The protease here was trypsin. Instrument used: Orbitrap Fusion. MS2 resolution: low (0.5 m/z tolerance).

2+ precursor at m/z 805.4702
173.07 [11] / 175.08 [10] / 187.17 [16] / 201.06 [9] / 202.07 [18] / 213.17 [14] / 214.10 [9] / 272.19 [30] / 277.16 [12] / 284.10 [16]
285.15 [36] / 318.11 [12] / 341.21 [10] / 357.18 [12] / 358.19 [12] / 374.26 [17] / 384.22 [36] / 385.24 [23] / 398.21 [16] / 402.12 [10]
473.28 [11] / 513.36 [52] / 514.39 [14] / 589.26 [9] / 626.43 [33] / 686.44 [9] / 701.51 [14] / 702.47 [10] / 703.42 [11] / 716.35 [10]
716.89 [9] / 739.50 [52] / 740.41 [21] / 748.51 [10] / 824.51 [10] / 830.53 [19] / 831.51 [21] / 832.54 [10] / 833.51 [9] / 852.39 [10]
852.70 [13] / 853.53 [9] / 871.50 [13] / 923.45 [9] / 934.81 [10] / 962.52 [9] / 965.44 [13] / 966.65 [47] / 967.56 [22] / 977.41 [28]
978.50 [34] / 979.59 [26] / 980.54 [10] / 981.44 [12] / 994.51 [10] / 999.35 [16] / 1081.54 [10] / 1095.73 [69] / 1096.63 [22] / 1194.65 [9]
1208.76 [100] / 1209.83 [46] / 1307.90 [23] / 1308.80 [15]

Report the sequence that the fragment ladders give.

Precursor record: m/z 805.4702 | charge 2+ | neutral mass 1608.926 Da.

y series, C-terminal end first, starting from the mass of water plus a proton (19.018):
y1 175.08: +156.06 = R
y2 272.19: +97.11 = P
y? 513.36: +241.17 = tentatively K/Q + L/I, order unknown
y? 626.43: +113.07 = L/I
y? 739.50: +113.07 = L/I
y? 852.70: +113.20 = L/I
y? 966.65: +113.95 = N
y? 1095.73: +129.08 = E
y? 1208.76: +113.03 = L/I
y? 1307.90: +99.14 = V
Subtracting the last y ion from MH+: 302.03 = a gap (residues unknown)

b ladder as read from the N-terminus, with a proton (1.007) as the base:
b2 202.07: +201.06 = tentatively N + S, order unknown
b4 402.12: +200.05 = tentatively A + E, or L/I + S, or T + V, order unknown
b? 871.50: +469.38 = a gap (residues unknown)

Across the two ladders, b 202.07 to the complement of y 1307.90: 100.97 = T

These singly charged ions give only part of the sequence: <gap 201.06>TVLENLLL<gap 241.17>PR. Read L as L or I.

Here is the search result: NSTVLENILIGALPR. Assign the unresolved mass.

201.06 Da is NS, whose residues add up to 201.075.
241.17 Da is GAL, whose residues add up to 241.143.
Calculated mass 1608.920 Da; observed 1608.926 Da.

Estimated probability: 0.99
Fragment ions:
| m/z | ion |
|---|---|
| 175.08 | y1 |
| 272.19 | y2 |
| 513.36 | y5 |
| 626.43 | y6 |
| 739.50 | y7 |
| 852.70 | y8 |
| 966.65 | y9 |
| 1095.73 | y10 |
| 1208.76 | y11 |
| 1307.90 | y12 |
| 748.51 | y14++ |
| 202.07 | b2 |
| 402.12 | b4 |
| 871.50 | b8 |
| 285.15 | b3-H2O |
| 384.22 | b4-H2O |
| 374.26 | a4 |
| 385.24 | y3 or b4-NH3 |
| 514.39 | y5 13C |
| 1096.63 | y10 13C |
| 1209.83 | y11 13C |
| 1308.80 | y12 13C |